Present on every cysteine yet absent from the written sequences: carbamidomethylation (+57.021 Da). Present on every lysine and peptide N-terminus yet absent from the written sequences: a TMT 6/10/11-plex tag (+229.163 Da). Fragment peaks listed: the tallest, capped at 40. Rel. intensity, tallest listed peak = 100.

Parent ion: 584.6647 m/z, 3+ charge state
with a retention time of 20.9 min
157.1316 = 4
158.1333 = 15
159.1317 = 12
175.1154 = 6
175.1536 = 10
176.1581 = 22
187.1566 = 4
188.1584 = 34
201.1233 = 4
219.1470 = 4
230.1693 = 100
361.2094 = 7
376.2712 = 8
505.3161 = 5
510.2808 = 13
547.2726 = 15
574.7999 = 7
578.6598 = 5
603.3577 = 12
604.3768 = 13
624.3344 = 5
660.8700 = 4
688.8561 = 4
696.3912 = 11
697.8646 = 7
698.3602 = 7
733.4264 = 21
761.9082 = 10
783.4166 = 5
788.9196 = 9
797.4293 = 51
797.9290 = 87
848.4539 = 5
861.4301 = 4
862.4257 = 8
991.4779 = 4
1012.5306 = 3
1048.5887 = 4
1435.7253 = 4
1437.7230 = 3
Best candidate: MADKDEVEK (prob. 99%)
Chemical formula: C67[13C]12H133N14[15N]3O24S
Monoisotopic mass: 1750.9744 Da
Precursor error: -1.2 ppm
Share of listed intensity explained: 40%
Backbone bonds with an ion: 8 of 8
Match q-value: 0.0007
Measured neutral mass: 1750.972 Da
Marked peaks:
tag ion: 230.1693
b1: 361.2094
y1: 376.2712
y2: 505.3161
b5^2+: 510.2808
b3: 547.2726
b6^2+: 574.7999
parent-18^3+: 578.6598
y6^2+: 603.3577
b7^2+: 624.3344
y7^2+: 660.8700
b8^2+: 688.8561
y8^2+: 696.3912
y4: 733.4264
y5: 848.4539

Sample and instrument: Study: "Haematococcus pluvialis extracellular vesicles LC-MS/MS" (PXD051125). The study profiles the proteins of extracellular vesicles isolated from the culture medium of the microalga Haematococcus pluvialis at three growth stages (green vegetative motile, green nonmotile, red nonmotile cyst), grown under high light and sodium acetate stress. Two biological replicates per stage were TMT-labelled, pooled, and fractionated by HPLC before LC-MS/MS. The sample: organism: Haematococcus pluvialis; material: extracellular vesicles from culture medium; treatment: high light (350 µmol/m2/s) and sodium acetate (45 mM) stress; extract: exosome protein extraction kit, tryptic peptides; method: TMT labelling, HPLC fractionation, LC-MS/MS. For digestion, trypsin was used.